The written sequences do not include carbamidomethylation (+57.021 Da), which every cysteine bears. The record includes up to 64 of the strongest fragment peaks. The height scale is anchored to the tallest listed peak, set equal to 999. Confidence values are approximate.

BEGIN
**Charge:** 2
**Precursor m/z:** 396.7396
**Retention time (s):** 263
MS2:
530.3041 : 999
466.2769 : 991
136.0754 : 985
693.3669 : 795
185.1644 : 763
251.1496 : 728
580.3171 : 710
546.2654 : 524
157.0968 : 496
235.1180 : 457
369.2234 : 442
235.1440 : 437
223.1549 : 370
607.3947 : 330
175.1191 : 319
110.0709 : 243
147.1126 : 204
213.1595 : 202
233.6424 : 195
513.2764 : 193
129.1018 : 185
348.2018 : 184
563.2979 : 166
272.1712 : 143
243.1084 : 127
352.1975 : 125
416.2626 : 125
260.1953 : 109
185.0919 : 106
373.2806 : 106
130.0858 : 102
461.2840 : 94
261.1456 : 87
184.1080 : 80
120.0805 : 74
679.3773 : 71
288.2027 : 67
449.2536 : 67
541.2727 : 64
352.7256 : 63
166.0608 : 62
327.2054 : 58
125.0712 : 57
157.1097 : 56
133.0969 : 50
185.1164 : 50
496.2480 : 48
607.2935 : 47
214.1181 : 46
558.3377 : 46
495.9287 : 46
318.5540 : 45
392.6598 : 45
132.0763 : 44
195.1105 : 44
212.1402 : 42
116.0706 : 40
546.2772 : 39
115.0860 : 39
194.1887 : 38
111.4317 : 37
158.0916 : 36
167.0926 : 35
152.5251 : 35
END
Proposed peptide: LVNPPPR
Probability: 0.99
Formula: C36H61N11O9 | Theoretical neutral mass: 791.4654 Da | Bonds covered: 5 of 6 | Measured neutral mass: 791.465 Da | Residues whose order the peaks leave open: L1-V2
Explained peaks:
157.11 y1-H2O
158.09 y1-NH3
175.12 y1
185.16 a2
213.16 b2
233.64 y4++
272.17 y2
327.21 b3
352.20 y3-NH3
369.22 y3
449.25 y4-NH3
466.28 y4
563.30 y5-NH3
580.32 y5

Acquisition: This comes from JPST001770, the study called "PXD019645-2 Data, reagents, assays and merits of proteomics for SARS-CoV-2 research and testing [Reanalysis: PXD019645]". Protein cleavage by trypsin. Acquired on Orbitrap Fusion Lumos.